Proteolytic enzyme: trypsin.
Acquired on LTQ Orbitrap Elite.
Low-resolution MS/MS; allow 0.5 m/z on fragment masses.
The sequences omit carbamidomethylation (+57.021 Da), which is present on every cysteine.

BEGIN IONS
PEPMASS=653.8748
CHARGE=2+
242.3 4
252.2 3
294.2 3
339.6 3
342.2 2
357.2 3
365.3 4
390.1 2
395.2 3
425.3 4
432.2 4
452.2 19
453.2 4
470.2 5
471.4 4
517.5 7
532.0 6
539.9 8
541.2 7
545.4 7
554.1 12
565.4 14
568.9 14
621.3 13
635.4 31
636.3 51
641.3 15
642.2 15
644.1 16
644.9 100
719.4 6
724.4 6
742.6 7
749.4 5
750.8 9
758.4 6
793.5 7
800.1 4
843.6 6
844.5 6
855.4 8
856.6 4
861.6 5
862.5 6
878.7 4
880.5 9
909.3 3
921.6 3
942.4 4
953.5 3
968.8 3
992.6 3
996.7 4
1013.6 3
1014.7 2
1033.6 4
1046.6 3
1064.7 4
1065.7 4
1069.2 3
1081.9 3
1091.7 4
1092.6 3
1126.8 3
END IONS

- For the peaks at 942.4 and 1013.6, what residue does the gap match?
  Observed 71.2, residue mass 71.0, matched to alanine (A).

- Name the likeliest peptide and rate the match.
  GLSQQEVISALR[+6.0201]
Posterior probability: 0.99

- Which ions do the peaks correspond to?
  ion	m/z
y2	294.2
y3	365.3
y4	452.2
y4 iso1	453.2
y5	565.4
y10++	568.9
precursor-H2O++	644.9
b7-H2O	724.4
y7	793.5
b8	855.4
b8 iso1	856.6
y8	921.6
b9	942.4
b10	1013.6

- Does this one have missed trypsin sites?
  No.